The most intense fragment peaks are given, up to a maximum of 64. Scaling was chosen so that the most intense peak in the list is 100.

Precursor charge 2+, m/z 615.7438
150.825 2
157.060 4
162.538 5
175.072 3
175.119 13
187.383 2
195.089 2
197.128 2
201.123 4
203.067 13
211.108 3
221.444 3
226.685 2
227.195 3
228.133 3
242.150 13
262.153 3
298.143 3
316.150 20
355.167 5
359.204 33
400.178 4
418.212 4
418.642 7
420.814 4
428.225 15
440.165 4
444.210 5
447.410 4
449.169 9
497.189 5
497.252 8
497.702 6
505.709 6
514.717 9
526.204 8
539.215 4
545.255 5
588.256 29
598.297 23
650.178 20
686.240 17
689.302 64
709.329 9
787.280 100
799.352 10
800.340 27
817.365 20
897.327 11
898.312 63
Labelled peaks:
a2: 175.072
y1: 175.119
b2: 203.067
int(IQ): 242.150
y2: 262.153
b3-H2O: 298.143
b3: 316.150
y3: 359.204
y4-H3PO4: 428.225
b4: 444.210
y7-H2O++: 449.169
y8-H2O++: 505.709
y8++: 514.717
y4: 526.204
b5: 545.255
y5-H3PO4: 588.256
y5: 686.240
y6-H3PO4: 689.302
y6: 787.280
y7-H3PO4: 817.365
y7-H2O: 897.327
y7-NH3: 898.312
What it could be:
1. SDIQTC[Carbamidomethyl]S[Phospho]PSR, probability 0.99
Modified residues: carbamidomethylation on C6 and phosphorylation on S7 | Calculated monoisotopic mass: 1229.4748 Da | Mass error: -1.4 ppm | Bonds covered: 8 of 9 | Stretches of unproven order: S1-D2

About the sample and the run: Taxon: Carassius carassius. Experimental condition: material: brain; extract: phosphopeptides (TiO2 enrichment). Proteolysis: trypsin. The instrument in this experiment was Q Exactive.